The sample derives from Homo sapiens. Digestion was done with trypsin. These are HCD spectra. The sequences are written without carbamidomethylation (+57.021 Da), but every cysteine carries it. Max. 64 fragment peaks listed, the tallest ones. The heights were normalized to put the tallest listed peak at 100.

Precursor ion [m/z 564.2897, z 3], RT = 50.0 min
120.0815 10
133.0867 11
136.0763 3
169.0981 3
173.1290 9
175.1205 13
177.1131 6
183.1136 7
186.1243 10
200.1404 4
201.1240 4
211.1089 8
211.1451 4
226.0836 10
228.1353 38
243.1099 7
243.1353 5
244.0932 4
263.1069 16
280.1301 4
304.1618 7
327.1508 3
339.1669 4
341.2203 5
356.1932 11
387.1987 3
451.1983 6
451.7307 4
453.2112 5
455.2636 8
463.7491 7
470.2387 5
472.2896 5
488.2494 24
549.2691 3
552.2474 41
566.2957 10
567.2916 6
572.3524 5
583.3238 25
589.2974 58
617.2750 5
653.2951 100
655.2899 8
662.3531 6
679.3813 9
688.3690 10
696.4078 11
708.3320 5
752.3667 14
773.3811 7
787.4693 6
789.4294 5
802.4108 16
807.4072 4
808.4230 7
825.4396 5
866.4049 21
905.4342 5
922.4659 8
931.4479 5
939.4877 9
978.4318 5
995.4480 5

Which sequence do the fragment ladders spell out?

Precursor m/z 564.2897 at 3+ works out to 1689.847 Da neutral mass.

y ions: C-terminus first, starting mass water plus a proton (19.018):
y1 175.1205: +156.1027 = R
y2 304.1618: +129.0413 = E
y3 451.1983: +147.0365 = M(+15.99)
y4 552.2474: +101.0491 = T
y5 653.2951: +101.0477 = T
y6 752.3667: +99.0716 = V
y7 866.4049: +114.0382 = N
y8 995.4480: +129.0431 = E
How far from the last y ion to MH+? 695.41 = an unresolved gap

The b series goes from the N-terminus, and its starting value is a proton (1.007):
b2 228.1353: +227.1280 = a mass that would fit A + R, or L/I + N, or Q + V
b3 341.2203: +113.0850 = L/I
b4 455.2636: +114.0433 = N
b5 583.3238: +128.0602 = Q
b6 696.4078: +113.0840 = L/I
b7 825.4396: +129.0318 = E
b8 939.4877: +114.0481 = N

Combined: (227.1280 Da)LNQLENVTTM(ox)ER. These steps give only the mass of each gap. L is written for L/I.

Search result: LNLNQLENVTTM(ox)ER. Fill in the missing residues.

The gap of 227.1280 is LN, calculated 227.127.
The whole peptide comes to 1689.836 Da, against 1689.847 measured.

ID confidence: almost certain
Fragment annotation: VT-CO internal 173.1290 | y1+ 175.1205 | VT-H2O internal 183.1136 | a2+ 200.1404 | VT internal 201.1240 | b2-NH3+ 211.1089 | EN-H2O internal 226.0836 | b2+ 228.1353 | NQ internal 243.1099 | LE internal 243.1353 | EN internal 244.0932 | y2+ 304.1618 | y5++ 327.1508 | b3+ 341.2203 | LNQ internal 356.1932 | y3-CH4SO+ 387.1987 | y3+ 451.1983 | b4+ 455.2636 | NLNQ internal 470.2387 | y4-CH4SO+ 488.2494 | y4+ 552.2474 | b5-NH3+ 566.2957 | b5+ 583.3238 | y5-CH4SO+ 589.2974 | y5+ 653.2951 | b6-NH3+ 679.3813 | y6-CH4SO+ 688.3690 | b6+ 696.4078 | y6+ 752.3667 | y7-CH4SO+ 802.4108 | b7-NH3+ 808.4230 | b7+ 825.4396 | y7+ 866.4049 | b8-NH3+ 922.4659 | y8-CH4SO+ 931.4479 | b8+ 939.4877 | y8-NH3+ 978.4318 | y8+ 995.4480